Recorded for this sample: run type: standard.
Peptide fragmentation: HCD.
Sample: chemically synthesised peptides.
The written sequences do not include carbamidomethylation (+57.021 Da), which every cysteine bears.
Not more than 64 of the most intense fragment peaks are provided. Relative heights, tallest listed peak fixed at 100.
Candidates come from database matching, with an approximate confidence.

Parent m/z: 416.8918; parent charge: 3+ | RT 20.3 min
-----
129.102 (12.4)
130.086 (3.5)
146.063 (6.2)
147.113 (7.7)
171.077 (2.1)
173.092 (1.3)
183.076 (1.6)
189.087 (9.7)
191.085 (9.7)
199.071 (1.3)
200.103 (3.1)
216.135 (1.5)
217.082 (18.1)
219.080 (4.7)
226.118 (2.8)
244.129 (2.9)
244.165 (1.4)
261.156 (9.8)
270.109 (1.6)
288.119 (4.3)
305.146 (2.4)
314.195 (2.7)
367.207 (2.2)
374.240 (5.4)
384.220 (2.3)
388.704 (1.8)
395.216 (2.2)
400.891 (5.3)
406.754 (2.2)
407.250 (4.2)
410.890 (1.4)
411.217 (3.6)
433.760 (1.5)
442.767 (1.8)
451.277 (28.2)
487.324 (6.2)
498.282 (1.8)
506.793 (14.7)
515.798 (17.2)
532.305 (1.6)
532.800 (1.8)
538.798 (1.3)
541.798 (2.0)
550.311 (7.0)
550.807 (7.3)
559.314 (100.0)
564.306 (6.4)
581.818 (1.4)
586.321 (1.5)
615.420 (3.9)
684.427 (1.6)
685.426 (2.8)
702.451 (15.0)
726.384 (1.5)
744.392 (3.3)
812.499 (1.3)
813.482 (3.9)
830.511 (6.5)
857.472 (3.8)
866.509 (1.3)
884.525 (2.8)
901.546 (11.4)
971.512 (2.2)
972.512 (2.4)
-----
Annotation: {"129.102": "y(1)-H2O", "130.086": "y(1)-NH3", "147.113": "y(1)", "189.087": "internal SE-CO", "191.085": "a(2)", "199.071": "internal SE-H2O", "200.103": "internal AQ", "216.135": "internal SK", "217.082": "internal SE", "219.080": "b(2)", "244.129": "y(2)-NH3", "244.165": "y(4)++", "261.156": "y(2)", "270.109": "internal SEA-H2O", "288.119": "internal SEA", "374.240": "y(3)", "406.754": "y(7)-H2O++", "407.250": "y(7)-NH3++", "410.890": "precursor-H2O+++", "411.217": "precursor-NH3+++", "442.767": "y(8)-NH3++", "451.277": "y(8)++", "487.324": "y(4)", "506.793": "y(9)-H2O++", "515.798": "y(9)++", "550.311": "y(10)-H2O++", "550.807": "y(10)-NH3++", "559.314": "y(10)++", "615.420": "y(5)", "685.426": "y(6)-NH3", "702.451": "y(6)", "812.499": "y(7)-H2O", "813.482": "y(7)-NH3", "830.511": "y(7)", "884.525": "y(8)-NH3", "901.546": "y(8)"}
Hits:
#1 MSEAQSKLLNK (prob. 99%)
Modifications: none
Monoisotopic mass: 1247.6544 Da